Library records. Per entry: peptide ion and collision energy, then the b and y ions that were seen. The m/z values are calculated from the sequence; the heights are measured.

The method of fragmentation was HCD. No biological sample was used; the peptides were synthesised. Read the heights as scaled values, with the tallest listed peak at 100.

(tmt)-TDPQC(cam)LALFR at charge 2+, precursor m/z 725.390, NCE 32
'175.119': 14 [y1]
'322.187': 2 [y2]
'331.218': 8 [b1]
'435.271': 2 [y3]
'446.245': 72 [b2]
'502.771': 1 [y8++]
'506.309': 3 [y4]
'619.393': 2 [y5]
'671.356': 8 [b4]
'779.423': 2 [y6]
'831.387': 7 [b5]
'944.471': 5 [b6]
'1004.535': 100 [y8]
'1015.508': 12 [b7]
'1119.562': 6 [y9]
'1128.592': 6 [b8]
'1275.661': 4 [b9]

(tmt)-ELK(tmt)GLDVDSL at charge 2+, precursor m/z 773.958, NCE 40
'132.102': 2 [y1]
'219.134': 4 [y2]
'359.213': 23 [b1]
'472.297': 10 [b2]
'500.334': 8 [b5++]
'557.847': 100 [b6++]
'607.381': 5 [b7++]
'664.895': 41 [b8++]
'708.411': 4 [b9++]
'829.555': 2 [b3]
'886.576': 2 [b4]
'1075.620': 2 [y8]
'1114.687': 3 [b6]
'1188.704': 1 [y9]

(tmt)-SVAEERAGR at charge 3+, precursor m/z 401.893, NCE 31
'175.119': 55 [y1]
'230.143': 22 [y4++]
'232.140': 13 [y2]
'294.664': 100 [y5++]
'303.178': 30 [y3]
'317.202': 12 [b1]
'394.704': 6 [y7++]
'416.271': 42 [b2]
'444.238': 10 [y8++]
'451.251': 9 [b6++]
'487.308': 53 [b3]
'515.280': 14 [b8++]
'616.350': 63 [b4]
'745.393': 6 [b5]
'788.401': 6 [y7]

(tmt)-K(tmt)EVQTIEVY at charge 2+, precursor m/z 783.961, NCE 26
'182.081': 3 [y1]
'281.150': 3 [y2]
'472.302': 6 [b4++]
'522.826': 18 [b5++]
'579.368': 26 [b6++]
'643.890': 100 [b7++]
'693.424': 54 [b8++]
'815.539': 1 [b3]
'943.598': 1 [b4]
'1044.645': 1 [b5]
'1157.729': 2 [b6]
'1286.772': 2 [b7]

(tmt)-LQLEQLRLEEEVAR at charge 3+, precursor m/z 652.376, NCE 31
'175.119': 38 [y1]
'246.156': 2 [y2]
'343.254': 11 [b1]
'345.224': 20 [y3]
'471.313': 13 [b2]
'474.267': 17 [y4]
'555.845': 16 [b7++]
'557.814': 4 [y9++]
'584.397': 16 [b3]
'603.310': 19 [y5]
'612.387': 2 [b8++]
'621.844': 52 [y10++]
'676.909': 29 [b9++]
'686.365': 3 [y11++]
'713.440': 30 [b4]
'732.352': 12 [y6]
'741.430': 45 [b10++]
'742.907': 12 [y12++]
'805.951': 100 [b11++]
'806.936': 30 [y13++]
'841.498': 24 [b5]
'845.436': 24 [y7]
'855.485': 63 [b12++]
'891.004': 66 [b13++]
'954.582': 6 [b6]